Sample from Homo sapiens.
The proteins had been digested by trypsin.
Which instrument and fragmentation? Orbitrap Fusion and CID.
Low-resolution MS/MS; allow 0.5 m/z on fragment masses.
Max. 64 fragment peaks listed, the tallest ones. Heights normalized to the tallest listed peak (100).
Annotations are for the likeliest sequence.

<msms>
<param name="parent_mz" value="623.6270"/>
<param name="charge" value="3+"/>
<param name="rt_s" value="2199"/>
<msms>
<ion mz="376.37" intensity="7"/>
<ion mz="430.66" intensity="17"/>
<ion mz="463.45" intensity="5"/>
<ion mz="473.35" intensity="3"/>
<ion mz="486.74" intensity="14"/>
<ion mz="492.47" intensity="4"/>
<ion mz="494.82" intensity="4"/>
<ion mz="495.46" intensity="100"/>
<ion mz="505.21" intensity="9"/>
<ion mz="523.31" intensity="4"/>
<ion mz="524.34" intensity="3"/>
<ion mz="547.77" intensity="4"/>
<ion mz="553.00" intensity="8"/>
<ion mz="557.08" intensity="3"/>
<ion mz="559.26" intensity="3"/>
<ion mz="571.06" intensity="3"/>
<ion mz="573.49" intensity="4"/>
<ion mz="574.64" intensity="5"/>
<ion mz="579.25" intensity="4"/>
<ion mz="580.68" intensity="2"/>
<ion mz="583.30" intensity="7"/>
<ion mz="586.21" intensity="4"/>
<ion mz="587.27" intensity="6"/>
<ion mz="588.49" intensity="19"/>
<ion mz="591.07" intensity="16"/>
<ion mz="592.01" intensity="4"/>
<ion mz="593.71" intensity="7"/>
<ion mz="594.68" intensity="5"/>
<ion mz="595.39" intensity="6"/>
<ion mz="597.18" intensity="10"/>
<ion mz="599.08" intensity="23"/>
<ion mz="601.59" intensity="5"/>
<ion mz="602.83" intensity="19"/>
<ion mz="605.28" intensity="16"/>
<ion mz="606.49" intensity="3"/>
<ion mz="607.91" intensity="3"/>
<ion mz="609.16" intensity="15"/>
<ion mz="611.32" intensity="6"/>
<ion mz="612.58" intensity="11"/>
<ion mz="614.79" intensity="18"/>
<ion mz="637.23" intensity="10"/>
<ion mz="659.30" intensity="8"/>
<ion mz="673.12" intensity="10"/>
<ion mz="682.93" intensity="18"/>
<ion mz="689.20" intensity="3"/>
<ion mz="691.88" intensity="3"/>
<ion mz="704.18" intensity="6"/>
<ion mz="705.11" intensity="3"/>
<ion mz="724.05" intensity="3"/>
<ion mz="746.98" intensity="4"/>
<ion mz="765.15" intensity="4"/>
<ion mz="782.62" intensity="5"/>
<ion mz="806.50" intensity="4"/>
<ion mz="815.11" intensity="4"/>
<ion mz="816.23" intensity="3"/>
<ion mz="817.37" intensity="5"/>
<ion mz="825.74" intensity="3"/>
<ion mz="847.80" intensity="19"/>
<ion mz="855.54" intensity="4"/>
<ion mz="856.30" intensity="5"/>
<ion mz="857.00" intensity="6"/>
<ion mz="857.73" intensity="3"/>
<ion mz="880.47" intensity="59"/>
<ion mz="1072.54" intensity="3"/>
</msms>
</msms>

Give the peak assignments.
605.28 y5, 430.66 y7 2+ +RV, 495.46 y8 2+ +E, 682.93 y11 2+ +MED, 880.47 b5, 847.80 b12 2+, 587.27 y5-H2O, 486.74 y8-NH3 2+ or y8-H2O 2+, 505.21 b2 or b6 2+

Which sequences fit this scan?
(tmt)-C(cam)DMEDERVISTER (0.99)

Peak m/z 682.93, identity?
You are looking at y11 2+ at m/z 682.93, which corresponds to the last 11 residues (MEDERVISTER), charge 2+.

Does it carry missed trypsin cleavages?
The chain stayed uncut after R7, which makes 1.

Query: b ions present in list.
b5 and b12.

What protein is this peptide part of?
Ras-related protein Rab-3C (RAB3C, Q96E17), residues 145 to 157.